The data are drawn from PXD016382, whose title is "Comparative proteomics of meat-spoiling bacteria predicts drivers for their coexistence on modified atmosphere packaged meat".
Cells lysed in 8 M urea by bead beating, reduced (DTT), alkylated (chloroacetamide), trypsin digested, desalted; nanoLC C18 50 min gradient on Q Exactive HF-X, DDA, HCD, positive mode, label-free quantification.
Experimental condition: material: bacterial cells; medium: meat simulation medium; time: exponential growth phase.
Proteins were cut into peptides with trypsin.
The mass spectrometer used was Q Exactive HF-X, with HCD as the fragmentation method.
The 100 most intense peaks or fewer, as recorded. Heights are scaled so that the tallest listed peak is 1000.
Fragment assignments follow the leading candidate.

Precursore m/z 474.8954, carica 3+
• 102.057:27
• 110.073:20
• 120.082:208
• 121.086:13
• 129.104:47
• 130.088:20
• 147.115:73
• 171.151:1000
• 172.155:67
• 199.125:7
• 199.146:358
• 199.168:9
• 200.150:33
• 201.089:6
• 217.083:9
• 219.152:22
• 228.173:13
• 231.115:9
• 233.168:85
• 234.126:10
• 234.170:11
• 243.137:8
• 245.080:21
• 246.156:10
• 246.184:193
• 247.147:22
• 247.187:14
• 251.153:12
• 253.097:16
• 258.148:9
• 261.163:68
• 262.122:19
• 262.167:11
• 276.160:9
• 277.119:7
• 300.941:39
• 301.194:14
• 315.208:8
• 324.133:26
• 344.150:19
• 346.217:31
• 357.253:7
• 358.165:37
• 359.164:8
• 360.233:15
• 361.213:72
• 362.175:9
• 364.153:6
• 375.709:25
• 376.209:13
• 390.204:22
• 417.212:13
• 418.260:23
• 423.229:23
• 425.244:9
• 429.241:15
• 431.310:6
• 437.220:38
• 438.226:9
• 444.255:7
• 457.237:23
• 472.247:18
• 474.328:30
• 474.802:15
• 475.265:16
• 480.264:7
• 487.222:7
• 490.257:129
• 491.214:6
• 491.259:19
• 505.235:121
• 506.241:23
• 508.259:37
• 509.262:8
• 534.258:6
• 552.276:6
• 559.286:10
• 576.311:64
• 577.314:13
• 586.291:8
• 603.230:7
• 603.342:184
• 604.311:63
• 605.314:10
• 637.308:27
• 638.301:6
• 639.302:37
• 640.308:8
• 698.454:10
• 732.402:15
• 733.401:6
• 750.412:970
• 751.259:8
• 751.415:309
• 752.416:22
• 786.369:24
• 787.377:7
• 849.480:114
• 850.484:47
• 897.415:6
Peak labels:
ion	m/z
E immonium	102.057
H immonium	110.073
F immonium	120.082
F immonium iso1	121.086
y1-H2O	129.104
y1-NH3	130.088
y1	147.115
b2	253.097
y2-H2O	258.148
y2	276.160
b3	324.133
y3	423.229
b4	437.220
b4 iso1	438.226
a5	480.264
b5	508.259
b5 iso1	509.262
y4-H2O	534.258
y4	552.276
b6	637.308
y5	639.302
y5 iso1	640.308
y6	786.369
y6 iso1	787.377
y7-H2O	897.415
Top hit: HDALAEFSEFEK (prob. 90%)
Theoretical neutral mass: 1421.6463 Da
Explained intensity: 13%
Cleavages seen: 10 of 11
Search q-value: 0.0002
Neutral mass: 1421.664 Da
Likely also present: VVFLEDVK [z=2] - b2 199.146, y2 246.184, b3 346.217, y3 361.213, y4 490.257, y5 603.342, y6 750.412, y7 849.480